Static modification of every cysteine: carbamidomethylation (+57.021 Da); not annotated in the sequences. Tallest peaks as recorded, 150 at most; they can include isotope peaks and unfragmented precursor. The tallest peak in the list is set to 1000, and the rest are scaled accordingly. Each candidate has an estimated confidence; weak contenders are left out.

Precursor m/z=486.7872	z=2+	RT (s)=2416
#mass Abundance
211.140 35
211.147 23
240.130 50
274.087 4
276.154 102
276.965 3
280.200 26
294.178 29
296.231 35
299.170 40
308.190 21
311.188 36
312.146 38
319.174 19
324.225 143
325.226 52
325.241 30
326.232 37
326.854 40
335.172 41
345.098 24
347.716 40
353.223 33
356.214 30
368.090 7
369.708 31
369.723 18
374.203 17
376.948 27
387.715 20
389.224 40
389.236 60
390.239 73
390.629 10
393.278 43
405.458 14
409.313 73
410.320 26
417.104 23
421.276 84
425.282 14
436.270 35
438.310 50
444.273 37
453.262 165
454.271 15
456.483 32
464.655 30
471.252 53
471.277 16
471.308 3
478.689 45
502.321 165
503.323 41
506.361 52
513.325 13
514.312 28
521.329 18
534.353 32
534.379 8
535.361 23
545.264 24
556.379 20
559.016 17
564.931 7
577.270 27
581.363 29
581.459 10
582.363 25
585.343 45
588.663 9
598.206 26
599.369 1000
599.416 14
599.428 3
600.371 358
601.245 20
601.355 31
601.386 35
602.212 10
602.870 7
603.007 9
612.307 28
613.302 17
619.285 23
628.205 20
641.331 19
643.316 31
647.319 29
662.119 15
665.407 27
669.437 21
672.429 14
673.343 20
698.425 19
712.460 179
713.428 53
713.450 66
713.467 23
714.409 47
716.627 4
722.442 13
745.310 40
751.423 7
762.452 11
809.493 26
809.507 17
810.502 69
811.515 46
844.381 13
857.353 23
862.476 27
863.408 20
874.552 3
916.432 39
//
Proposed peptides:
1) YPLPLIEK: 99%
PTMs: none | Calculated monoisotopic mass: 971.5692 Da | Mass error: -9.6 ppm | Backbone bonds with an ion: 6 of 7 | Stretches of unproven order: E7-K8
Marked peaks:
y5 599.369
y5 isotope 600.371
y6 712.460
y4 502.321
int. LPL 324.225
y2 276.154
int. PLPL 421.276
y3 389.236
b4 471.252
int. LPL isotope 325.226
y4 isotope 503.323
int. LIE 356.214
y5-H2O 581.363
y6 isotope 713.467
y7 809.507
b3 374.203

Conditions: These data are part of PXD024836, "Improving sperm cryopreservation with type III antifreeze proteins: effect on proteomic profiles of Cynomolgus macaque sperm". Sample conditions: organism: Macaca fascicularis; material: sperm. The digestion used trypsin. Data acquired on timsTOF Pro.